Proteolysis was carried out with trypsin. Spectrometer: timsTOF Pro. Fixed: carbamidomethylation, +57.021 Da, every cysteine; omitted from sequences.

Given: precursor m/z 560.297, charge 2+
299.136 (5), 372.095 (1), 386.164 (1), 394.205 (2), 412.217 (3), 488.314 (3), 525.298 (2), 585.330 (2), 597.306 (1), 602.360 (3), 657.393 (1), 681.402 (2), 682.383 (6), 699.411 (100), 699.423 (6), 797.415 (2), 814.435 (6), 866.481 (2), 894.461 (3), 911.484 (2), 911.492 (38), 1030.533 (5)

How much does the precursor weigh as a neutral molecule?
Take the m/z, subtract 1.00728, multiply what remains by 2, and you get 1118.579 Da.

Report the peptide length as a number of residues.
Residue count: 10.

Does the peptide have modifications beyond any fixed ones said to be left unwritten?
No.

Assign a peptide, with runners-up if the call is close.
1) AHPDPNSLIR - secure, 99%

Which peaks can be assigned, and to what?
488.314  y4
602.360  y5
699.411  y6
814.435  y7
911.492  y8
585.330  y5-17
681.402  y6-18
682.383  y6-17
797.415  y7-17
894.461  y8-17
1030.533  y9-18
299.136  int. PNS
412.217  int. PNSL
525.298  int. PNSLI